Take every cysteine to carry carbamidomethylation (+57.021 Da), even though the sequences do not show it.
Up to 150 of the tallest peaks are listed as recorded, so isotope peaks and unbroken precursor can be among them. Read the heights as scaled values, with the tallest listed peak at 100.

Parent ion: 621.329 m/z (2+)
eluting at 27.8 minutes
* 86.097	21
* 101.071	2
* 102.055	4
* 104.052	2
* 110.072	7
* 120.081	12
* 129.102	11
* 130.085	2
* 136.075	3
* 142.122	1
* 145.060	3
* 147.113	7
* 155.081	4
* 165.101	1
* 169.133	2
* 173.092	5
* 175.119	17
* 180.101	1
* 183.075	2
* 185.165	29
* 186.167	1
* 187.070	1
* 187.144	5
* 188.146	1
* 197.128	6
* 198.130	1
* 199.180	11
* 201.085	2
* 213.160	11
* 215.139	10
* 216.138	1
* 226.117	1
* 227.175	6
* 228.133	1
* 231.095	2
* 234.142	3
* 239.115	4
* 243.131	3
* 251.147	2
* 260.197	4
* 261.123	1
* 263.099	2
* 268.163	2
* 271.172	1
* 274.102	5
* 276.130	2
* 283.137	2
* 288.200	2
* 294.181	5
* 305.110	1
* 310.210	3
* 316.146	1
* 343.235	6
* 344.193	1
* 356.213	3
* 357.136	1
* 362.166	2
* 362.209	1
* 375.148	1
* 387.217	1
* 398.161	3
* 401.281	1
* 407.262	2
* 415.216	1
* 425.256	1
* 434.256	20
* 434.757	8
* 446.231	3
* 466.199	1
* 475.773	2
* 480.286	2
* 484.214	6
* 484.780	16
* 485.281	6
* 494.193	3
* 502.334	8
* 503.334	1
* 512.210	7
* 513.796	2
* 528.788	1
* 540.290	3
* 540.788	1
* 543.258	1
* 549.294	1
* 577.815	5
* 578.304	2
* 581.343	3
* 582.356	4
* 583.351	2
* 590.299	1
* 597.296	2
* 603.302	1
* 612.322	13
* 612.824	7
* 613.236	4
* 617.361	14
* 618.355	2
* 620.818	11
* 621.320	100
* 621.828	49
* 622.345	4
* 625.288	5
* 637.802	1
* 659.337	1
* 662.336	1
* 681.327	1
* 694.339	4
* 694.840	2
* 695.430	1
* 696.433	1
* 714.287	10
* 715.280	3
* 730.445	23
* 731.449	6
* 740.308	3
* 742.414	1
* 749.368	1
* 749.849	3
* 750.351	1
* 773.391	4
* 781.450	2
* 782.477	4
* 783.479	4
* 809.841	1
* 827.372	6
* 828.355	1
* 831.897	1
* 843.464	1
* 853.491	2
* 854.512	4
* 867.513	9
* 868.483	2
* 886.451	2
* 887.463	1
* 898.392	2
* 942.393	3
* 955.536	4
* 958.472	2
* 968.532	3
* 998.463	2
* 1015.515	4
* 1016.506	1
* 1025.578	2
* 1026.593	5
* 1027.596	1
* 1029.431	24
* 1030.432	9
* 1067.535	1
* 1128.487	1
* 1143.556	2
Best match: SGETHLDTLLR - high
Mods: none
Monoisotopic mass: 1240.6412 Da
Source protein: Aminopeptidase (PSYICH_LOCUS6241, A0A9P0CUU5)
Protein positions: 749-759
Taxon: Psylliodes chrysocephalus
Precursor neutral mass: 1240.643 Da
Peak identities:
175.119 y1
288.200 y2
502.334 y4
617.361 y5
730.445 y6
867.513 y7
434.256 y7^2
484.780 y8^2
577.815 y10^2
145.060 b2
274.102 b3
375.148 b4
512.210 b5
625.288 b6
1067.535 b10
425.256 y7-H2O^2
475.773 y8-H2O^2
540.290 y9-H2O^2
357.136 b4-H2O
494.193 b5-H2O
484.214 a5
597.296 a6
612.322 p-H2O^2
86.097 immonium L/I
102.055 immonium E
110.072 immonium H
434.757 y7^2 M+1
485.281 y8^2 M+1
503.334 y4 M+1
540.788 y9-H2O^2 M+1
612.824 p-H2O^2 M+1
731.449 y6 M+1

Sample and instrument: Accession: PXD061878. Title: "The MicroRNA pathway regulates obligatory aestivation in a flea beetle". Origin (species): Psylliodes chrysocephalus. enzyme=trypsin. The instrument in this experiment was Q Exactive; ions were fragmented by HCD.